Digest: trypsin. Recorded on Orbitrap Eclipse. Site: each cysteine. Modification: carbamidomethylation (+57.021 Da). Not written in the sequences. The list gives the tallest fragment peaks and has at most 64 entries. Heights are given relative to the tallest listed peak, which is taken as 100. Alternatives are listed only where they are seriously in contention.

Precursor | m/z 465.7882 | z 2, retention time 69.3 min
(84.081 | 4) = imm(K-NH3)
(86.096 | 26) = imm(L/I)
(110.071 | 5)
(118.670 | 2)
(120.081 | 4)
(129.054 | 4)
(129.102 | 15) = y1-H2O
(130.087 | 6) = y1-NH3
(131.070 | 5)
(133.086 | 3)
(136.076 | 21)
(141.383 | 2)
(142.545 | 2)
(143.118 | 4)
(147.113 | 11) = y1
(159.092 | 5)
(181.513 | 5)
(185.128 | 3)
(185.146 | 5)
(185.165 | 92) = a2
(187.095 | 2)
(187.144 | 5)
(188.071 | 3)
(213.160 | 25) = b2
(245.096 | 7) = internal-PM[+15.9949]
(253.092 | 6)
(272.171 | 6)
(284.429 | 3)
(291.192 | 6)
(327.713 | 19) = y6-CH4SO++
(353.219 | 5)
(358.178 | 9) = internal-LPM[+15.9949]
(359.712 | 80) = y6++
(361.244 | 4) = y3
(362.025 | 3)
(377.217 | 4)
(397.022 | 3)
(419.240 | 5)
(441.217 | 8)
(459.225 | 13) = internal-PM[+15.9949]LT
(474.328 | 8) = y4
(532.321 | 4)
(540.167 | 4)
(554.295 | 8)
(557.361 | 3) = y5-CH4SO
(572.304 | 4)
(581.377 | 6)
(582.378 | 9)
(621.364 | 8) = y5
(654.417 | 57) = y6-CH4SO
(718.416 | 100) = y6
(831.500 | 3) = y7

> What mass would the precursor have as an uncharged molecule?
929.562 Da [(m/z − 1.00728) × 2].

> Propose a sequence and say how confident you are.
VLPM[+15.9949]LTIK
Reliability: high, 99%